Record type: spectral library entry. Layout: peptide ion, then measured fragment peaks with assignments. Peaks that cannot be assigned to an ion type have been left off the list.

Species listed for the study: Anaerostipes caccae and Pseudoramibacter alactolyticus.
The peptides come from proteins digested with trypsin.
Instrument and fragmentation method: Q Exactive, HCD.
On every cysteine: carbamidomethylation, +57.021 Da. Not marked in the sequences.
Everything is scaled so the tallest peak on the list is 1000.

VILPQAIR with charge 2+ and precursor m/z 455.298
70.07 (1000) <imm(P)>
72.08 (606) <imm(V)>
84.04 (266) <imm(Q-NH3)>
86.10 (903) <imm(L/I)>
101.07 (103) <imm(Q)>
112.09 (73) <imm(R-NH3)>
157.11 (43) <y1-H2O+>
158.09 (80) <y1-NH3+>
175.12 (451) <y1+>
183.15 (34) <internal LP-CO>
185.13 (31) <internal AI>
185.16 (694) <a2+>
198.12 (52) <internal PQ-CO>
211.14 (27) <internal LP>
213.16 (562) <b2+>
226.12 (160) <internal PQ>
292.68 (350) <y5++>
297.16 (41) <internal PQA>
349.22 (36) <y6++>
359.24 (81) <y3+>
487.30 (81) <y4+>
567.32 (26) <y5-NH3+>
584.35 (721) <y5+>
697.43 (326) <y6+>
Chance of being right: 0.99

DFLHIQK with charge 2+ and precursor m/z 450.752
84.05 (98) <imm(Q-NH3)>
84.08 (336) <imm(K-NH3)>
86.10 (1000) <imm(L/I)>
88.04 (87) <a1+>
101.07 (75) <imm(Q)>
101.11 (25) <imm(K)>
110.07 (292) <imm(H)>
120.08 (281) <imm(F)>
129.10 (341) <y1-H2O+>
130.09 (199) <y1-NH3+>
147.11 (275) <y1+>
235.11 (477) <a2+>
258.14 (97) <y2-NH3+>
263.10 (95) <b2+>
263.16 (59) <y4++>
275.17 (43) <y2+>
364.23 (45) <internal LHI>
388.25 (112) <y3+>
513.24 (59) <b4+>
525.31 (101) <y4+>
638.40 (107) <y5+>
Chance of being right: 0.98

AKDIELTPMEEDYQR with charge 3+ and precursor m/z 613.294
136.08 (251) <imm(Y)>
175.12 (266) <y1+>
183.11 (114) <b2-NH3+>
187.14 (157) <internal LT-CO>
197.13 (57) <internal LT-H2O>
200.14 (165) <b2+>
201.11 (339) <internal PM-CO>
201.12 (136) <internal DI-CO>
215.14 (116) <internal LT>
229.10 (158) <internal PM>
229.12 (115) <internal DI>
286.15 (87) <y2-NH3+>
303.18 (95) <y2+>
315.17 (108) <b3+>
428.25 (149) <b4+>
466.24 (513) <y3+>
529.30 (120) <a5+>
534.23 (412) <y8++>
539.28 (77) <b5-H2O+>
557.29 (240) <b5+>
581.26 (452) <y4+>
602.22 (76) <internal PMEED>
642.39 (88) <a6+>
670.38 (272) <b6+>
710.31 (671) <y5+>
753.42 (283) <b7-H2O+>
771.43 (329) <b7+>
821.34 (179) <y6-H2O+>
839.35 (1000) <y6+>
952.38 (72) <y7-H2O+>
970.39 (679) <y7+>
1050.43 (85) <y8-NH3+>
1067.45 (891) <y8+>
Chance of being right: 0.99

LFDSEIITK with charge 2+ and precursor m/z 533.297
74.06 (14) <imm(T)>
84.04 (69) <imm(E-H2O)>
84.08 (142) <imm(K-NH3)>
86.10 (1000) <imm(L/I)>
88.04 (22) <imm(D)>
102.06 (60) <imm(E)>
120.08 (533) <imm(F)>
129.10 (126) <y1-H2O+>
130.09 (40) <y1-NH3+>
147.11 (91) <y1+>
187.14 (59) <internal IT-CO>
215.14 (39) <internal IT>
233.16 (335) <a2+>
248.16 (104) <y2+>
261.16 (42) <b2+>
263.10 (31) <internal FD>
314.10 (33) <internal DSE-H2O>
330.17 (20) <internal SEI>
332.11 (88) <internal DSE>
361.25 (80) <y3+>
376.19 (22) <b3+>
445.19 (116) <internal DSEI>
474.33 (39) <y4+>
574.25 (19) <b5-H2O+>
592.26 (29) <b5+>
690.40 (53) <y6+>
705.34 (19) <b6+>
787.41 (30) <y7-H2O+>
805.43 (247) <y7+>
952.50 (124) <y8+>
Chance of being right: 0.99

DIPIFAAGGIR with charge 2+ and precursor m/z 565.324
86.10 (545) <imm(L/I)>
120.08 (210) <imm(F)>
158.09 (60) <y1-NH3+>
175.12 (108) <y1+>
183.15 (895) <internal IP-CO>
201.12 (516) <a2+>
211.14 (436) <internal IP>
229.12 (76) <b2+>
326.17 (73) <b3+>
358.21 (49) <internal PIF>
402.24 (82) <y4+>
473.28 (184) <y5+>
544.32 (316) <y6+>
691.39 (1000) <y7+>
804.46 (153) <y8+>
901.53 (392) <y9+>
Chance of being right: 0.99